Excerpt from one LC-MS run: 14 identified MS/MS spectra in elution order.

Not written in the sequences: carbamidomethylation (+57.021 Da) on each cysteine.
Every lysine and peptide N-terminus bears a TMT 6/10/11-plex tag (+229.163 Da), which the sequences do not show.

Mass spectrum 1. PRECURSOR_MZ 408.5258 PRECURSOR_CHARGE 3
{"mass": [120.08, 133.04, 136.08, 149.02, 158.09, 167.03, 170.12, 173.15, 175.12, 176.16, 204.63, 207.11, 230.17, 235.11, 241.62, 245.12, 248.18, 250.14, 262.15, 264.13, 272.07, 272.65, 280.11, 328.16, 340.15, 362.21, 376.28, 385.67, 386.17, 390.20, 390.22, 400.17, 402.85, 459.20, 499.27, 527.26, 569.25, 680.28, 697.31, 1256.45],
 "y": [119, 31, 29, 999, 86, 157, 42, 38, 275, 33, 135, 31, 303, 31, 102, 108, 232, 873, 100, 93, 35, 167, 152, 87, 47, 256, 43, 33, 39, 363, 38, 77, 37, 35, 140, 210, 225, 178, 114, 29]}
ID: CHQCFSR
Probability correct: 99%
Also possible: nothing close
Theoretical neutral mass: 1222.5538 Da
Mass error: +1.4 ppm
Cleavages seen: 5 of 6
Order not shown by the fragments: C4-F5
Fragment matches: 175.12 y1 | 262.15 y2 | 569.25 y4 | 697.31 y5 | 390.20 b1 | 527.26 b2 | 264.13 b2 2+ | 328.16 b3 2+ | 158.09 y1-NH3 | 245.12 y2-NH3 | 680.28 y5-NH3 | 340.15 y5-H2O 2+ | 362.21 a1 | 499.27 a2 | 402.85 prec-NH3 3+ | 120.08 immonium F | 133.04 immonium C(cam) | 230.17 whole tag

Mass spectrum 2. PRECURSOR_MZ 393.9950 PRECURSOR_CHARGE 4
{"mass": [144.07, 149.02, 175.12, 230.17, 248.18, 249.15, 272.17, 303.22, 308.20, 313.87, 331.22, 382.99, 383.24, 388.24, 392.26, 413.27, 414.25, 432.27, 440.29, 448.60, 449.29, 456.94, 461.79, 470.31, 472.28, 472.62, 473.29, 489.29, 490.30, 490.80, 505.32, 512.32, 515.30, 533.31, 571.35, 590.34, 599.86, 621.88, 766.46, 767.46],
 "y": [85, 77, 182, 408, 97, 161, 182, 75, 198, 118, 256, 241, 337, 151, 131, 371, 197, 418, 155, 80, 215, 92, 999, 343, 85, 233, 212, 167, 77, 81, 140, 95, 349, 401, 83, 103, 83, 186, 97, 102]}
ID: TTTTPGRKPR
Probability correct: 99%
Also possible: nothing close
Theoretical neutral mass: 1571.9513 Da
Mass error: -0.3 ppm
Cleavages seen: 6 of 9
Order not shown by the fragments: P5-K8
Fragment matches: 175.12 y1 | 272.17 y2 | 470.31 y6 2+ | 313.87 y6 3+ | 571.35 y8 2+ | 621.88 y9 2+ | 331.22 b1 | 432.27 b2 | 533.31 b3 | 413.27 y5-NH3 2+ | 461.79 y6-NH3 2+ | 512.32 y7-NH3 2+ | 414.25 b2-H2O | 515.30 b3-H2O | 303.22 a1 | 505.32 a3 | 230.17 whole tag

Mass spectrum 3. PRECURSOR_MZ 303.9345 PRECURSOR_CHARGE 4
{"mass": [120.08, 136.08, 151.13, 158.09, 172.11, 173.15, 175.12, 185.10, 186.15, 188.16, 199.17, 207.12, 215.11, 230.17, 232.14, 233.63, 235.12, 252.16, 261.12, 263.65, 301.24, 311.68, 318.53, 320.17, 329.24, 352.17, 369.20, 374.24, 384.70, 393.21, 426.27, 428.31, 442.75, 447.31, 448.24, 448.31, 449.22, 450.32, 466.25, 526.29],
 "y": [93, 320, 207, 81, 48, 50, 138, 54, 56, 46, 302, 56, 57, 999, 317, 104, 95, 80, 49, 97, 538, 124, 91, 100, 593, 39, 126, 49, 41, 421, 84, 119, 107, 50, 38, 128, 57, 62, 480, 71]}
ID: VVYRPHGR
Probability correct: 99%
Also possible: nothing close
Theoretical neutral mass: 1211.7090 Da
Mass error: -0.1 ppm
Cleavages seen: 7 of 7
Order not shown by the fragments: none
Fragment matches: 175.12 y1 | 232.14 y2 | 369.20 y3 | 185.10 y3 2+ | 466.25 y4 | 233.63 y4 2+ | 311.68 y5 2+ | 393.21 y6 2+ | 442.75 y7 2+ | 329.24 b1 | 428.31 b2 | 374.24 b4 2+ | 158.09 y1-NH3 | 215.11 y2-NH3 | 352.17 y3-NH3 | 448.24 y4-H2O | 449.22 y4-NH3 | 384.70 y6-NH3 2+ | 301.24 a1 | 207.12 int. PH-CO | 235.12 int. PH | 320.17 int. YR | 136.08 immonium Y | 230.17 whole tag

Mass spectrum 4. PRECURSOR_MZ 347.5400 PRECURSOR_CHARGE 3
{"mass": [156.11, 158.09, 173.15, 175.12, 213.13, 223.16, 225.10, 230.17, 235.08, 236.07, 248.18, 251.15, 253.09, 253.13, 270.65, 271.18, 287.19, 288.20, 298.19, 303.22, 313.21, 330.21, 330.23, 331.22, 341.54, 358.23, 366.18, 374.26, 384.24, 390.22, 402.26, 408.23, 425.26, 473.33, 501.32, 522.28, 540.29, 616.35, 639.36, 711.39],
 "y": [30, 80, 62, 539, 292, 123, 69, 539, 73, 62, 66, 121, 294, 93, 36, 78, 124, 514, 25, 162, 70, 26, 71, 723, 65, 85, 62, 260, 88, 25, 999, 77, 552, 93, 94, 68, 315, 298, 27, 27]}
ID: TAVDHIR
Probability correct: 99%
Also possible: nothing close
Theoretical neutral mass: 1039.5977 Da
Mass error: +0.4 ppm
Cleavages seen: 6 of 6
Order not shown by the fragments: none
Fragment matches: 175.12 y1 | 288.20 y2 | 425.26 y3 | 213.13 y3 2+ | 540.29 y4 | 270.65 y4 2+ | 639.36 y5 | 331.22 b1 | 402.26 b2 | 501.32 b3 | 616.35 b4 | 158.09 y1-NH3 | 271.18 y2-NH3 | 408.23 y3-NH3 | 522.28 y4-H2O | 384.24 b2-H2O | 303.22 a1 | 374.26 a2 | 473.33 a3 | 341.54 prec-H2O 3+ | 223.16 int. HI-CO | 225.10 int. DH-CO | 251.15 int. HI | 253.09 int. DH | 366.18 int. DHI | 230.17 whole tag

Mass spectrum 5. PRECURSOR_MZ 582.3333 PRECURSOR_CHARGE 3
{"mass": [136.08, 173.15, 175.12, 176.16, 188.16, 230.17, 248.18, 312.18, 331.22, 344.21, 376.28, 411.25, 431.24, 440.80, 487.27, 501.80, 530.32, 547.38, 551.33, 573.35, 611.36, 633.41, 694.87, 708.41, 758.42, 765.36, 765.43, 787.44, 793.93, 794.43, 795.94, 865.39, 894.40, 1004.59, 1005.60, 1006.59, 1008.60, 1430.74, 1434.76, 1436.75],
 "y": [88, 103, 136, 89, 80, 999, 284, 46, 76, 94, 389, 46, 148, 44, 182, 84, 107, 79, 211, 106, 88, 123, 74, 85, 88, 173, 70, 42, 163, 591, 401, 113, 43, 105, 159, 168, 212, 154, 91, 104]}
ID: TSSCAEFKK
Probability correct: 90%
Also possible: nothing close
Theoretical neutral mass: 1743.9798 Da
Mass error: -1.0 ppm
Cleavages seen: 3 of 8
Order not shown by the fragments: S2-E6, F7-K8
Fragment matches: 376.28 y1 | 440.80 y3 2+ | 331.22 b1 | 865.39 b6 | 487.27 b3-H2O | 230.17 whole tag
Likely co-fragmented peptide: QEYDESGPSIVHR/3 at m/z 582.62, with 175.12 y1 | 312.18 y2 | 411.25 y3 | 611.36 y5 | 708.41 y6 | 765.36 b4 | 765.43 y7 | 894.40 b5

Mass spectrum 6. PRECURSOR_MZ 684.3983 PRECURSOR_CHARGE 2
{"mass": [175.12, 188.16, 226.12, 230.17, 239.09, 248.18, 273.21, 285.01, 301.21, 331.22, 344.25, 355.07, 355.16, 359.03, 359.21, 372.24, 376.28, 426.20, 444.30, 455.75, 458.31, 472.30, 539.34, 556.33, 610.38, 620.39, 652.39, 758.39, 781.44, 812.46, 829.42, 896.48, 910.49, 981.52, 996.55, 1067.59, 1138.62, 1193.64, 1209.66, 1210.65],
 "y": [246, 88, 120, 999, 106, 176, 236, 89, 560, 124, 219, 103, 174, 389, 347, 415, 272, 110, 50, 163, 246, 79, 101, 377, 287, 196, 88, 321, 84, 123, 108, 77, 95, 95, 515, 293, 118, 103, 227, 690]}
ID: AAPSPQEALVR
Probability correct: 99%
Also possible: nothing close
Theoretical neutral mass: 1366.7772 Da
Mass error: +3.6 ppm
Cleavages seen: 7 of 10
Order not shown by the fragments: P3-S4, P5-Q6, L9-V10
Fragment matches: 175.12 y1 | 458.31 y4 | 812.46 y7 | 996.55 y9 | 1067.59 y10 | 301.21 b1 | 372.24 b2 | 556.33 b4 | 781.44 b6 | 910.49 b7 | 981.52 b8 | 273.21 a1 | 344.25 a2 | 355.16 int. PQE | 426.20 int. PQEA | 230.17 whole tag

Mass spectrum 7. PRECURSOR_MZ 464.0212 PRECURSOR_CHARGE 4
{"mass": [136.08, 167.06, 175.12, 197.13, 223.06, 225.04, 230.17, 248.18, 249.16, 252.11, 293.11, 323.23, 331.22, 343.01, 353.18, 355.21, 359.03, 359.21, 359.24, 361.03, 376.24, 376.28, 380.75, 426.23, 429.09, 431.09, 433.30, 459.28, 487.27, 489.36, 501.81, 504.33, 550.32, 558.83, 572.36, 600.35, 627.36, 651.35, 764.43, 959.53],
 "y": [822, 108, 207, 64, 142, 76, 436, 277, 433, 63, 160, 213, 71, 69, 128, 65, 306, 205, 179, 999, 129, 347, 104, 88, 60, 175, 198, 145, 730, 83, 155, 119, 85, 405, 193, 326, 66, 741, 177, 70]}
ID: EQIHNLEDRLK
Probability correct: 99%
Also possible: nothing close
Theoretical neutral mass: 1852.0572 Da
Mass error: -0.8 ppm
Cleavages seen: 9 of 10
Order not shown by the fragments: L6-E7
Fragment matches: 376.28 y1 | 489.36 y2 | 323.23 y3 2+ | 380.75 y4 2+ | 501.81 y6 2+ | 558.83 y7 2+ | 627.36 y8 2+ | 359.21 b1 | 487.27 b2 | 600.35 b3 | 426.23 b5 2+ | 550.32 y7-NH3 2+ | 331.22 a1 | 459.28 a2 | 572.36 a3 | 230.17 whole tag

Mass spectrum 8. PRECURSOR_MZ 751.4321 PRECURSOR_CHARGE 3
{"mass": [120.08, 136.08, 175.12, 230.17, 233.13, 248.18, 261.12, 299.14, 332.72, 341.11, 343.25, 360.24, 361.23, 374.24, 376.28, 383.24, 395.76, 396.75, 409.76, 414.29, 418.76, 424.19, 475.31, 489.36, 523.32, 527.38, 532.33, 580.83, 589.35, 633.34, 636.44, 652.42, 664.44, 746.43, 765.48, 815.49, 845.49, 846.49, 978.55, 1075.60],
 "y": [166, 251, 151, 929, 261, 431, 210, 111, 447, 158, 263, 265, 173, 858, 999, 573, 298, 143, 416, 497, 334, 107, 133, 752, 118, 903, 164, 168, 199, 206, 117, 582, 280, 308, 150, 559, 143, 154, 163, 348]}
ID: IALHTALNNPYYYLK
Probability correct: 99%
Also possible: nothing close
Theoretical neutral mass: 2251.2771 Da
Mass error: -1.2 ppm
Cleavages seen: 14 of 14
Order not shown by the fragments: none
Fragment matches: 376.28 y1 | 489.36 y2 | 652.42 y3 | 815.49 y4 | 978.55 y5 | 1075.60 y6 | 343.25 b1 | 414.29 b2 | 527.38 b3 | 664.44 b4 | 332.72 b4 2+ | 765.48 b5 | 383.24 b5 2+ | 418.76 b6 2+ | 475.31 b7 2+ | 532.33 b8 2+ | 589.35 b9 2+ | 374.24 b5-H2O 2+ | 409.76 b6-H2O 2+ | 523.32 b8-H2O 2+ | 580.83 b9-NH3 2+ | 636.44 a4 | 233.13 int. PY-CO | 261.12 int. PY | 424.19 int. PYY | 136.08 immonium Y | 230.17 whole tag

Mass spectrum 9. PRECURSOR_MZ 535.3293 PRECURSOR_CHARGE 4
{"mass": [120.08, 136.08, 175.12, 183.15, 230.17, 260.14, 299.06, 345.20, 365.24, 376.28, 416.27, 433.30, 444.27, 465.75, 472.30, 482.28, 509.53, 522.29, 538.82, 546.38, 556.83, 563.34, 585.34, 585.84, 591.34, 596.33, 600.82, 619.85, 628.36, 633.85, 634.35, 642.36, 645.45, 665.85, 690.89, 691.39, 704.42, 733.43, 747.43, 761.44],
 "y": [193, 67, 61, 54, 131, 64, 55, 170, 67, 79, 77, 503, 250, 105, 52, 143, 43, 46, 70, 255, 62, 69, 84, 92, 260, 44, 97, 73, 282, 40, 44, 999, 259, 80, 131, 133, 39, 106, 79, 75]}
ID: IEEIRLEGNPIVLGK
Probability correct: 99%
Also possible: nothing close
Theoretical neutral mass: 2137.2876 Da
Mass error: +0.2 ppm
Cleavages seen: 9 of 14
Order not shown by the fragments: I1-E2, E3-E7
Fragment matches: 376.28 y1 | 433.30 y2 | 546.38 y3 | 645.45 y4 | 472.30 b2 | 556.83 b7 2+ | 585.34 b8 2+ | 642.36 b9 2+ | 690.89 b10 2+ | 747.43 b11 2+ | 416.27 y2-NH3 | 633.85 b9-NH3 2+ | 230.17 whole tag | 585.84 b8 2+ M+1 | 634.35 b9-NH3 2+ M+1 | 691.39 b10 2+ M+1

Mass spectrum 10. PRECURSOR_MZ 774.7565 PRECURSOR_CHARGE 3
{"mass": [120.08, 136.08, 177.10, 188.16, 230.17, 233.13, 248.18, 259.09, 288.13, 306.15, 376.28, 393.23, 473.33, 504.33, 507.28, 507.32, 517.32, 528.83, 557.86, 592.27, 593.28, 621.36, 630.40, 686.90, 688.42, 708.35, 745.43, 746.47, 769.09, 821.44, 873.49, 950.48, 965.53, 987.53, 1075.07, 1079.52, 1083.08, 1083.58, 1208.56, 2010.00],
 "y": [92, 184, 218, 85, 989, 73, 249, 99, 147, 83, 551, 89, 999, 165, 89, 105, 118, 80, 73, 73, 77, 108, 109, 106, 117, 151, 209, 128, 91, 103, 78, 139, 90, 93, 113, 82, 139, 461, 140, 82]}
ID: YNSNLEEEIVRLEQK
Probability correct: 90%
Also possible: nothing close
Theoretical neutral mass: 2321.2633 Da
Mass error: -6.7 ppm
Cleavages seen: 10 of 14
Order not shown by the fragments: S3-N4, I9-R11, L12-E13
Fragment matches: 376.28 y1 | 504.33 y2 | 746.47 y4 | 557.86 y7 2+ | 686.90 y9 2+ | 965.53 y14 2+ | 393.23 b1 | 507.28 b2 | 708.35 b4 | 821.44 b5 | 950.48 b6 | 1079.52 b7 | 1208.56 b8 | 769.09 prec-NH3 3+ | 136.08 immonium Y | 230.17 whole tag

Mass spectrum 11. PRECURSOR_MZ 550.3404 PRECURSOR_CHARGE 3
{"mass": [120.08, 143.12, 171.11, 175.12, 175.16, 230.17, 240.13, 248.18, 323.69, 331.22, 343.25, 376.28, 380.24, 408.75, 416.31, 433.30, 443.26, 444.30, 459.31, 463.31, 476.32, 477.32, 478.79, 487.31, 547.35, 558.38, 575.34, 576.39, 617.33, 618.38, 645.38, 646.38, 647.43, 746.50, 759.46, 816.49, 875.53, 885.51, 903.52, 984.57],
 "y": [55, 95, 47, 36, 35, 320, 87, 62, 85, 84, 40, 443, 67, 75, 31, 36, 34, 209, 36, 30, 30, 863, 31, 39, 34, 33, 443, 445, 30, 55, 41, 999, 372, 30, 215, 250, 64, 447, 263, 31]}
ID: TLMALGSVAVTK
Probability correct: 99%
Also possible: nothing close
Theoretical neutral mass: 1647.9999 Da
Mass error: -0.3 ppm
Cleavages seen: 11 of 11
Order not shown by the fragments: none
Fragment matches: 376.28 y1 | 477.32 y2 | 576.39 y3 | 647.43 y4 | 746.50 y5 | 331.22 b1 | 444.30 b2 | 575.34 b3 | 646.38 b4 | 759.46 b5 | 816.49 b6 | 903.52 b7 | 459.31 y2-H2O | 558.38 y3-H2O | 885.51 b7-H2O | 984.57 b8-H2O | 416.31 a2 | 547.35 a3 | 618.38 a4 | 875.53 a7 | 143.12 int. LG-CO | 171.11 int. LG | 230.17 whole tag

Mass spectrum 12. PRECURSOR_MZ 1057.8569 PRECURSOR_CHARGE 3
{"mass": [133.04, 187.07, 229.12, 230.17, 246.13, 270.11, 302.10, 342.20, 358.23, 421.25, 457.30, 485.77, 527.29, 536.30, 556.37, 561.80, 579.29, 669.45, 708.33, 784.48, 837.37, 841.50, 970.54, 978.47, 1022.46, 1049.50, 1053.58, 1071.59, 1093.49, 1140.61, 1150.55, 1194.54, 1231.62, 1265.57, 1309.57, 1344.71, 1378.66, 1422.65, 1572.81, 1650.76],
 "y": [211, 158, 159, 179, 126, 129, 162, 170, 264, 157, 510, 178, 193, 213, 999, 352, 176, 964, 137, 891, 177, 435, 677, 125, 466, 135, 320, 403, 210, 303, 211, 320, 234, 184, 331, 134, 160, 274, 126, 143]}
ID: QVVIDGETCLLDILDTAGQEEYSAM(ox)R
Probability correct: 90%
Also possible: nothing close
Theoretical neutral mass: 3170.5314 Da
Mass error: +5.5 ppm
Cleavages seen: 11 of 25
Order not shown by the fragments: L11-D12, I13-R26
Fragment matches: 1194.54 y21 2+ | 358.23 b1 | 457.30 b2 | 556.37 b3 | 669.45 b4 | 784.48 b5 | 841.50 b6 | 970.54 b7 | 1071.59 b8 | 1231.62 b9 | 1344.71 b10 | 1572.81 b12 | 579.29 y5-CH4SO | 708.33 y6-CH4SO | 837.37 y7-CH4SO | 1022.46 y9-CH4SO | 1093.49 y10-CH4SO | 1309.57 y12-CH4SO | 1422.65 y13-CH4SO | 1650.76 y15-CH4SO | 1053.58 b8-H2O | 187.07 int. GE | 229.12 int. ID | 302.10 int. DGE | 342.20 int. LLD | 133.04 immonium C(cam) | 230.17 whole tag

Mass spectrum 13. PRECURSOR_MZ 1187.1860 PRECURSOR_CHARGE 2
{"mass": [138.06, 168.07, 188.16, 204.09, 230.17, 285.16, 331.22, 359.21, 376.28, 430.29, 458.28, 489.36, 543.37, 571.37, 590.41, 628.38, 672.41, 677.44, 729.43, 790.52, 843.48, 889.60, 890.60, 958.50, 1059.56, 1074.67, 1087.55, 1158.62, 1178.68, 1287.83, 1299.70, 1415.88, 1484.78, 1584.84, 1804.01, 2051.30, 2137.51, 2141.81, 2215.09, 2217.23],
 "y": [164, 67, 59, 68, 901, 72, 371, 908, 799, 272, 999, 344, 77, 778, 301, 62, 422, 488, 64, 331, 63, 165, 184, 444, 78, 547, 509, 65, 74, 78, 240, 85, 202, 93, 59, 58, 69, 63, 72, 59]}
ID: EVLTGNDEVIGQVLSTLK
Probability correct: 99%
Also possible: nothing close
Theoretical neutral mass: 2372.3568 Da
Mass error: +0.3 ppm
Cleavages seen: 15 of 17
Order not shown by the fragments: V9-I10, G11-Q12
Fragment matches: 376.28 y1 | 489.36 y2 | 590.41 y3 | 677.44 y4 | 790.52 y5 | 889.60 y6 | 1074.67 y8 | 1415.88 y11 | 359.21 b1 | 458.28 b2 | 571.37 b3 | 672.41 b4 | 729.43 b5 | 843.48 b6 | 958.50 b7 | 1087.55 b8 | 1299.70 b10 | 1484.78 b12 | 331.22 a1 | 430.29 a2 | 543.37 a3 | 1059.56 a8 | 1178.68 prec-NH3 2+ | 285.16 int. GQV | 230.17 whole tag | 890.60 y6 M+1

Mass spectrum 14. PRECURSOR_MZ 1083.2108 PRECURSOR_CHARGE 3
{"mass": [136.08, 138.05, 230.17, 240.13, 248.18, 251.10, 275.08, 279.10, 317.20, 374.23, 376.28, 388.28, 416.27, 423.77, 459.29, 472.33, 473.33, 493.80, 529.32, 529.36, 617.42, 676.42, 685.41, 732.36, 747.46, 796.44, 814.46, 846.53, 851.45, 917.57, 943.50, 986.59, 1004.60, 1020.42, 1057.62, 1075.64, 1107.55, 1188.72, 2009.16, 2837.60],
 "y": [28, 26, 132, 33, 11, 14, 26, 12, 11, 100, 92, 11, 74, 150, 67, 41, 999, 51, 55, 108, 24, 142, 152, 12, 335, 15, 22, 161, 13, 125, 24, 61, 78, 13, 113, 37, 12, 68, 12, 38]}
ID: SVLFAVASALVNCTNSYDYEEPDPK
Probability correct: 99%
Also possible: nothing close
Theoretical neutral mass: 3246.6160 Da
Mass error: -1.7 ppm
Cleavages seen: 15 of 24
Order not shown by the fragments: V11-Y19, P22-D23
Fragment matches: 376.28 y1 | 473.33 y2 | 685.41 y4 | 814.46 y5 | 943.50 y6 | 317.20 b1 | 416.27 b2 | 529.36 b3 | 676.42 b4 | 747.46 b5 | 846.53 b6 | 917.57 b7 | 1004.60 b8 | 1075.64 b9 | 1188.72 b10 | 796.44 y5-H2O | 986.59 b8-H2O | 1057.62 b9-H2O | 388.28 a2 | 251.10 int. SY | 275.08 int. NC | 279.10 int. YD | 136.08 immonium Y | 230.17 whole tag

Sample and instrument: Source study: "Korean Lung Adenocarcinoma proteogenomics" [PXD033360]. Origin (species): Homo sapiens. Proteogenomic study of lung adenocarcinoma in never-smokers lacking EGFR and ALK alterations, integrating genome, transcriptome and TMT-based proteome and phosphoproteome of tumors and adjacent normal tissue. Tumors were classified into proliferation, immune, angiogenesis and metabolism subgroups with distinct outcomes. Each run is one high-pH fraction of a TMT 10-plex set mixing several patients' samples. enzyme=trypsin. Instrument: Q Exactive (fragmentation by HCD).